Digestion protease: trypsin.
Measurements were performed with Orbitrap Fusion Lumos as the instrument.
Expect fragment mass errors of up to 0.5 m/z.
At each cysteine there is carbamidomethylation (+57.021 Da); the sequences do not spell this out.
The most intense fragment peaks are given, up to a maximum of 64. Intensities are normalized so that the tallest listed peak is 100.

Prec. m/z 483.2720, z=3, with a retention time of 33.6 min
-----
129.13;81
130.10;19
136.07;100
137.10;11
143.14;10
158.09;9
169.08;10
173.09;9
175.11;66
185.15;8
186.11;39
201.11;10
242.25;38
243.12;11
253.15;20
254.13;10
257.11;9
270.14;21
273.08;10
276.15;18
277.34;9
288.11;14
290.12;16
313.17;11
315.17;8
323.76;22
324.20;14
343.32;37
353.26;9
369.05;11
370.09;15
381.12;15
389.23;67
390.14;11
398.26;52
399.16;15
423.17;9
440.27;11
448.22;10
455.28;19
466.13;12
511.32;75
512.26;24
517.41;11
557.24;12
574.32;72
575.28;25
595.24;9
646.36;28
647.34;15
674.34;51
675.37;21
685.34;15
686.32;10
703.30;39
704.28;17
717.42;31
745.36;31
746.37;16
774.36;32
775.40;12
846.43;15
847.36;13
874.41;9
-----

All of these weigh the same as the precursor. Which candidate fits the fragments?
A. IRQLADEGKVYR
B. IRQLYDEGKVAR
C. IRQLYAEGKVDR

Option C. Matched b and y fragment ions: 5 for A, 8 for B and 16 for C.

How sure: 99%
Peak labels:
y1	175.11
y2	290.12
y3	389.23
y5	574.32
y6	703.30
y7	774.36
b2	270.14
b3	398.26
b4	511.32
b5	674.34
b6	745.36
b7	874.41
b8 2+	466.13
y1-NH3	158.09
y2-NH3	273.08
y5-NH3	557.24
b2-NH3	253.15
a2	242.25
a5	646.36
y4 or y9-NH3 2+	517.41
imm Y	136.07
y3 13C	390.14
b3 13C	399.16
b4 13C	512.26
y5 13C	575.28
b5 13C	675.37
y6 13C	704.28
b6 13C	746.37
y7 13C	775.40